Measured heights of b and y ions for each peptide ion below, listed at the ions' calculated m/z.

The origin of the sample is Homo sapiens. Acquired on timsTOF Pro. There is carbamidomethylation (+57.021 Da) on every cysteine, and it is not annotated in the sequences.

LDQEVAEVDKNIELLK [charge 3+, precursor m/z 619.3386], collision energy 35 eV
357.1768 32 b3
373.2809 6 y3
502.3235 94 y4
600.8453 75 y10^2+
615.4076 34 y5
636.3639 76 y11^2+
685.8981 62 y12^2+
729.4505 37 y6
750.4194 100 y13^2+
857.5455 28 y7
871.9622 25 y15^2+
972.5724 44 y8
1071.6409 34 y9
1271.7206 42 y11

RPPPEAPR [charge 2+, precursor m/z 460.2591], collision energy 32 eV
254.1611 77 b2
351.2139 100 b3
448.2667 70 b4
472.2514 99 y4
569.3042 95 y5
666.3569 51 y6

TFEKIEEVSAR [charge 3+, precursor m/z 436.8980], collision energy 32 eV
246.1561 52 y2
249.1234 65 b2
333.1881 62 y3
432.2565 51 y4
561.2991 36 y5
690.3417 100 y6
748.3876 24 b6
803.4258 52 y7
931.5207 25 y8

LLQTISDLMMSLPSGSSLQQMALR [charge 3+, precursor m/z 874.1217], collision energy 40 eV
359.2401 66 y3
637.8297 100 y12^2+
746.3978 34 y6
884.5088 45 b8
1015.5493 49 b9
1033.5459 24 y9
1274.6521 41 y12

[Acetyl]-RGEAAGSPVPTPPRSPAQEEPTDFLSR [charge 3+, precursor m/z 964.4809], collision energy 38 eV
671.3107 59 b7
964.4734 100 y8
964.4791 39 y17^2+
964.4847 52 b10
1259.6379 41 b13
1315.6459 24 b25^2+

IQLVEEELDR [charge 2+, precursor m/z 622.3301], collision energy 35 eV
242.1499 57 b2
355.2340 32 b3
403.2299 27 y3
532.2725 30 y4
661.3151 41 y5
790.3577 50 y6
889.4261 100 y7
1002.5102 33 y8

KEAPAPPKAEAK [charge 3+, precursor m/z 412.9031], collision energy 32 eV
329.1819 99 b3
418.2296 59 y4
497.2718 100 b5
546.3246 73 y5
594.3246 76 b6
643.3774 97 y6
740.4301 50 y7

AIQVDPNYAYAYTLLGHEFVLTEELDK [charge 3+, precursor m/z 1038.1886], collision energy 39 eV
313.1870 75 b3
412.2554 34 b4
527.2824 78 b5
734.3567 45 y6
847.4407 55 y7
989.5120 66 y17^2+
1071.0437 100 y18^2+
1106.5623 47 y19^2+
1222.6201 40 y10
1293.6417 50 y22^2+
1351.1553 50 y23^2+
1529.7845 7 y13

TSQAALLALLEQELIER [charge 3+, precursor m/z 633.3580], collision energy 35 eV
417.2456 76 y3
572.3038 80 b6
659.3723 59 y5
720.4271 53 y12^2+
756.4250 79 b8
787.4308 100 y6
869.5091 63 b9
916.4734 63 y7
1029.5575 26 y8
1142.6416 28 y9

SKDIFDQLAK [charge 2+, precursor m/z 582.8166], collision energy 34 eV
216.1343 53 b2
218.1499 57 y2
331.1612 50 b3
331.2340 100 y3
444.2453 82 b4
459.2926 51 y4
574.3195 71 y5
591.3137 27 b5
706.3406 39 b6
721.3879 75 y6
834.3992 50 b7
834.4720 98 y7
947.4833 8 b8
949.4989 44 y8
1018.5204 31 b9

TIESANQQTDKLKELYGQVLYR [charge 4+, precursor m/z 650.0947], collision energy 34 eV
451.2664 63 y3
550.3348 45 y4
691.3956 88 y11^2+
735.4148 61 y6
755.4431 100 y12^2+
863.4803 50 y14^2+
898.4781 87 y7
1011.5622 29 y8
1127.5950 17 y19^2+
1140.6047 38 y9
1268.6997 51 y10

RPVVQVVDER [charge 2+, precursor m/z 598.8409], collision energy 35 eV
304.1616 95 y2
452.2980 81 b4
778.4934 99 b7
893.5203 100 b8
1040.5735 25 y9